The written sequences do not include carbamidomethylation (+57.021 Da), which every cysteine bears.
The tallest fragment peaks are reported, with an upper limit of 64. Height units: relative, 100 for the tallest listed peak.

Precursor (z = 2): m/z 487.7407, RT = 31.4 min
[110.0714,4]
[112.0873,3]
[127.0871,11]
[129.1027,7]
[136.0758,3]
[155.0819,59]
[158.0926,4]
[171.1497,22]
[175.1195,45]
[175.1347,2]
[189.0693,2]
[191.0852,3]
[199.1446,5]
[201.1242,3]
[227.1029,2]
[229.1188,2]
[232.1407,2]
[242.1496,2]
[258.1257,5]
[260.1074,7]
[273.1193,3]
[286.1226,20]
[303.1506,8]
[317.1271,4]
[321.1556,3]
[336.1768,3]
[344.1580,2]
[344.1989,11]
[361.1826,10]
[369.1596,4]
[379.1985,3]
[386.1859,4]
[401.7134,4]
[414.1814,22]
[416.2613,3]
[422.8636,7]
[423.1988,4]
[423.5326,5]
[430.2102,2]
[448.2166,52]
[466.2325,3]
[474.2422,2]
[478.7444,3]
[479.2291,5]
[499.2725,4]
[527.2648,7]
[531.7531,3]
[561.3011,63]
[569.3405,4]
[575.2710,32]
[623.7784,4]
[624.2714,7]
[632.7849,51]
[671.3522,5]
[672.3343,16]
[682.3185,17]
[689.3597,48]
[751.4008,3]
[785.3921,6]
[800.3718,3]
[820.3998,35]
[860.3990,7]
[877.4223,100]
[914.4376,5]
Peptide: PGMQLSADR
Confidence in the match: very high
PTMs: none
Chemical formula: C39H67N13O14S
Calculated mass: 973.4651 Da
Mass error: +1.8 ppm
Explained intensity: 69%
Taxon: Homo sapiens
Residues whose order the peaks leave open: A7-D8
Ion assignments:
175.1195: y1
361.1826: y3
448.2166: y4
561.3011: y5
689.3597: y6
820.3998: y7
877.4223: y8
155.0819: b2
286.1226: b3
414.1814: b4
527.2648: b5
158.0926: y1-NH3
273.1193: y2-NH3
344.1580: y3-NH3
430.2102: y4-H2O
671.3522: y6-H2O
672.3343: y6-NH3
336.1768: y6-H2O^2
860.3990: y8-NH3
127.0871: a2
258.1257: a3
386.1859: a4
499.2725: a5
479.2291: precursor-NH3^2
189.0693: internal-GM
201.1242: internal-LS
242.1496: internal-QL
260.1074: internal-MQ
317.1271: internal-GMQ
112.0873: immonium R-NH3

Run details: The material is from Homo sapiens. Fragmentation was carried out by HCD.